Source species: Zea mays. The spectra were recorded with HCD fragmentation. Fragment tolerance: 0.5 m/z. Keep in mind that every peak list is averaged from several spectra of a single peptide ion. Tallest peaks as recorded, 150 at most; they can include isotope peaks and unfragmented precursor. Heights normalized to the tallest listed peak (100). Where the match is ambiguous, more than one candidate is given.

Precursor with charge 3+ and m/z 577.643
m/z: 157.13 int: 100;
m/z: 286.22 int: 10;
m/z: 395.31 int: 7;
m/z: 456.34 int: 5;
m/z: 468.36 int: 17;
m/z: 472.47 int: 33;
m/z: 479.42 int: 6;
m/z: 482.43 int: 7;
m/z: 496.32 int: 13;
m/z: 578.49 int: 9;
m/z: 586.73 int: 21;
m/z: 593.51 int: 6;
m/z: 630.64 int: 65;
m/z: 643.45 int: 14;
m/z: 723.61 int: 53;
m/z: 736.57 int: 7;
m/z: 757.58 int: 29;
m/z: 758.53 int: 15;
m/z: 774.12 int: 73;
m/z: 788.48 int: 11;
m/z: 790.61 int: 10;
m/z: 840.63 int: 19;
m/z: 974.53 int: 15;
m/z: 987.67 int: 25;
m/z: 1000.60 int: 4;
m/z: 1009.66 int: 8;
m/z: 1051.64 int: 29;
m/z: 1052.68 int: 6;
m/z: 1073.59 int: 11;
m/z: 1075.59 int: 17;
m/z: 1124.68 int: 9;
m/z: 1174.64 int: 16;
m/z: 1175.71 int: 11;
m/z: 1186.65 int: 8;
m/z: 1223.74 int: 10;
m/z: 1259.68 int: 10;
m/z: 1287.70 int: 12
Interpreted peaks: a2 at 157.13, b3 at 286.22, y4 at 472.47, y11^2+ or b12^2+ at 630.64, y13^2+ at 723.61, b14^2+ at 736.57, y7 at 757.58, y7 isotope at 758.53, y14^2+ at 774.12, b9 at 974.53, y9 at 1051.64, y9 isotope at 1052.68, b12 or y11 at 1259.68
Putative peptide: SPTSVAHFM[Oxidation]GLDVLIK - 90%
PTMs: oxidation on M9
Intensity explained: 62%
Order taken from the database: S1-P2, S4-H7, F8-M9, G10-D12, V13-L14, I15-K16